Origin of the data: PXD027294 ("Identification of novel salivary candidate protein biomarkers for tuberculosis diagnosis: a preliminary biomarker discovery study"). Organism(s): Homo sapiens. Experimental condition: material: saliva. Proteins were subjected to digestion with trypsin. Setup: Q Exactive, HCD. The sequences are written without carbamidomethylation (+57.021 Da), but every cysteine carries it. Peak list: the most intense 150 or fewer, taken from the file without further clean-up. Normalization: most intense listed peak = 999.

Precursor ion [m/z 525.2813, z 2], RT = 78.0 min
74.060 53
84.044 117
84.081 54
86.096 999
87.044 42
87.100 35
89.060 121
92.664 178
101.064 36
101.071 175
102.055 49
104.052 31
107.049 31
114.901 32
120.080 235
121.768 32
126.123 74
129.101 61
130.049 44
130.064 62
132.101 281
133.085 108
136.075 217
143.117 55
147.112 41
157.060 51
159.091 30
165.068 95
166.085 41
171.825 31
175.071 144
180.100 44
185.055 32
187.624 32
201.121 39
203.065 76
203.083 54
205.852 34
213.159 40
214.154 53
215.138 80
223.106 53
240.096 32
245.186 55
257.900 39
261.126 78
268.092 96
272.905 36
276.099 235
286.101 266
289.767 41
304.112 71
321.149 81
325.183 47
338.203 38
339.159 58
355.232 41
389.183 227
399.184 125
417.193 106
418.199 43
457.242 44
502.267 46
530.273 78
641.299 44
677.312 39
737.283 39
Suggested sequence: DSTLIM[Oxidation]QLL (0.99)
Theoretical neutral mass: 1048.5474 Da; Precursor mass error: +0.6 ppm; Bond coverage: 7 of 8; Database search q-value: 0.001
Peaks accounted for: {"132.101": "y1", "245.186": "y2", "203.065": "b2", "304.112": "b3", "417.193": "b4", "530.273": "b5", "677.312": "b6", "355.232": "y3-H2O", "502.267": "y4-H2O", "185.055": "b2-H2O", "286.101": "b3-H2O", "399.184": "b4-H2O", "175.071": "a2", "389.183": "internal IM[Oxidation]Q", "74.060": "immonium T", "84.044": "immonium Q-NH3", "86.096": "immonium L/I", "101.071": "immonium Q", "104.052": "immonium M", "87.100": "immonium L/I isotope", "418.199": "b4 isotope"}